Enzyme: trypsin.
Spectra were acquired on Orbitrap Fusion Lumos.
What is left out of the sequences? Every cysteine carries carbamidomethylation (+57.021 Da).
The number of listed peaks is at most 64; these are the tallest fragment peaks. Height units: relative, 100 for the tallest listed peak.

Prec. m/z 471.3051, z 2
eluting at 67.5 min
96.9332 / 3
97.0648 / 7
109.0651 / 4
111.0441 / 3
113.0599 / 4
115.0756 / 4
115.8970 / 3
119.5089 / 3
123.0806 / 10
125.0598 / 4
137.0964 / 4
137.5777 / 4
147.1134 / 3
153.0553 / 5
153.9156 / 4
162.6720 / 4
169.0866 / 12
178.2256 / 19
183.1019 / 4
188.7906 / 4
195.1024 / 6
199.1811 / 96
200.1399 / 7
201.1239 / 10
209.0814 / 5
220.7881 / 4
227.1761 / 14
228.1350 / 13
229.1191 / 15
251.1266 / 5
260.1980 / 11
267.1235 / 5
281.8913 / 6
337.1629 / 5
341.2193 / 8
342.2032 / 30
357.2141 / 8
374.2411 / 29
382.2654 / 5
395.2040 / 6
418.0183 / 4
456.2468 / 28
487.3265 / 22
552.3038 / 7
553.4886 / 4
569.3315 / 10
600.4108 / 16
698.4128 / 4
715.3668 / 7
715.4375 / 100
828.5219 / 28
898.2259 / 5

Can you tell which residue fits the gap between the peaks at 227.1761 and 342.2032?
The spacing comes out at 115.0271. That corresponds to aspartate (D), residue mass 115.0269.

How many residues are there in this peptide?
Number of residues: 8.

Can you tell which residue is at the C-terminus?
Residue: lysine (K).

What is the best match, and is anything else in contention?
IIDILNLK
Estimated confidence: high

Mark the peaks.
147.11 y1, 260.20 y2, 374.24 y3, 487.33 y4, 600.41 y5, 715.44 y6, 828.52 y7, 227.18 b2, 342.20 b3, 357.21 y3-17, 698.41 y6-17, 199.18 a2, 200.14 int. LN-28, 201.12 int. ID-28, 228.14 int. LN, 229.12 int. ID, 341.22 int. ILN, 456.25 int. DILN

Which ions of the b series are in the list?
b2 and b3.

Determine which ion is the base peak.
The signal at m/z 715.4375 is annotated y6: the last 6 residues (DILNLK), charge 1+.

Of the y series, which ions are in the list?
y1, y2, y3, y4, y5, y6 and y7.